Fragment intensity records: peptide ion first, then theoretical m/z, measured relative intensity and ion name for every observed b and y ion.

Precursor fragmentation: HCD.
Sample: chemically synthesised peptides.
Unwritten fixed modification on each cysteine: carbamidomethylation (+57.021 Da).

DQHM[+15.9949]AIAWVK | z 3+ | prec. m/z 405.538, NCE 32
503.298, 100% y4
147.113, 63% y1
246.181, 60% y2
599.224, 52% b5
432.261, 31% y3
528.187, 25% b4
381.152, 22% b3
616.382, 11% y5
264.597, 7% b4²⁺
687.419, 7% y6
300.116, 5% b5²⁺
712.308, 4% b6
244.093, 4% b2
486.260, 4% y8²⁺
834.454, 3% y7
783.345, 2% b7
252.152, 2% y4²⁺

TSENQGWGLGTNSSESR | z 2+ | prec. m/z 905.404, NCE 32
1007.475, 100% y10
837.370, 74% y8
1250.576, 58% y12
1193.555, 29% y11
950.454, 23% y9
262.151, 18% y2
780.348, 14% y7
679.301, 13% y6
565.258, 10% y5
1378.635, 9% y13
432.173, 9% b4
560.231, 8% b5
478.226, 8% y4
189.087, 7% b2
175.119, 6% y1
391.194, 5% y3
1492.677, 4% y14
860.353, 4% b8
617.253, 4% b6
803.332, 3% b7
318.130, 3% b3
973.437, 2% b9
1621.720, 1% y15
689.821, 1% y13²⁺
746.842, 1% y14²⁺

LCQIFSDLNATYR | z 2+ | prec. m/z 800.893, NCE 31
1086.521, 100% y9
939.453, 50% y8
402.181, 43% b3
1199.605, 42% y10
274.122, 35% b2
1327.664, 33% y11
737.394, 25% y6
852.421, 17% y7
624.310, 10% y5
515.265, 7% b4
175.119, 6% y1
338.182, 6% y2
439.230, 5% y3
510.267, 5% y4

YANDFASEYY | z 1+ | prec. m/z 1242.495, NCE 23
898.358, 100% b8
1061.421, 88% b9
682.283, 65% b6
611.246, 35% b5
769.315, 26% b7
464.178, 17% b4
779.325, 14% y6
1008.395, 10% y8
632.256, 10% y5
349.151, 5% b3
894.352, 5% y7
345.145, 4% y2
561.219, 4% y4
474.187, 4% y3
235.108, 2% b2
1079.432, 2% y9
182.081, 1% y1

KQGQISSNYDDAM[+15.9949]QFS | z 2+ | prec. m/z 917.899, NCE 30
555.325, 100% b5
1307.586, 48% b12
618.778, 48% b11²⁺
654.297, 47% b12²⁺
1006.495, 41% b9
642.357, 40% b6
1236.549, 39% b11
1121.522, 36% b10
253.118, 34% y2
843.432, 34% b8
727.814, 32% b13²⁺
381.177, 30% y3
865.378, 27% b15²⁺
729.389, 27% b7
442.241, 23% b4
528.212, 21% y4
791.844, 18% b14²⁺
1454.622, 16% b13
106.050, 15% y1
257.161, 14% b2
503.751, 6% b9²⁺
561.265, 5% b10²⁺